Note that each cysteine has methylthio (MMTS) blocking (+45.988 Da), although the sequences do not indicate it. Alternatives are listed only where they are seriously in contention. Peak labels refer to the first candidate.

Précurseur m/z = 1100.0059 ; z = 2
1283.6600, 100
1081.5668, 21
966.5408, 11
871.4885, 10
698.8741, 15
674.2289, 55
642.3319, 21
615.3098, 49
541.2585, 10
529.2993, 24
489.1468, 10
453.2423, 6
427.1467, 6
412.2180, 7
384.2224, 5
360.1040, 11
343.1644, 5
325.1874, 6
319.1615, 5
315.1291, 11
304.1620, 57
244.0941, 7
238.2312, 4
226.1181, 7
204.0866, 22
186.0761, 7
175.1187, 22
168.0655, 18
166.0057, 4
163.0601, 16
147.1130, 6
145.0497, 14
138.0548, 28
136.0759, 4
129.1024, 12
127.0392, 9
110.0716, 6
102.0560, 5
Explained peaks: 102.0560 imm E, 175.1187 y1, 244.0941 int EN, 304.1620 y2, 315.1291 int ENA, 360.1040 b3, 489.1468 b4, 541.2585 int PEGEK, 615.3098 y5, 642.3319 y11++, 674.2289 b6, 698.8741 y12++, 1283.6600 y11
Possible identities:
* [Gln->pyro-Glu]-QCVENAELPEGEKKPVDER: 0.99
Modifications: cyclisation to pyroglutamate on the N-terminus; Monoisotopic mass: 2197.9984 Da; Mass error: -0.5 ppm; Share of listed intensity explained: 58%; Bond coverage: 8 of 18; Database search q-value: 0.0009; Order not fixed by the main ion series: Q1-V3, N5-A6, P9-K14, P15-D17

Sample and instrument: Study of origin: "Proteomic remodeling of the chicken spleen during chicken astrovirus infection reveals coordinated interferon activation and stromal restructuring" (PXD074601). Sample source (organism): Gallus gallus. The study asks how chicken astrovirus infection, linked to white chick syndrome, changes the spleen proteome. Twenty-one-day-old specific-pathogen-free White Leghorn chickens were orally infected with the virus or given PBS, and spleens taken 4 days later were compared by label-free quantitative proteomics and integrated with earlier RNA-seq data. Conditions of this sample: strain: specific-pathogen-free White Leghorn; material: spleen; time: 4 days post-infection. Proteolysis was carried out with trypsin. The experiment used Q Exactive as its mass spectrometer.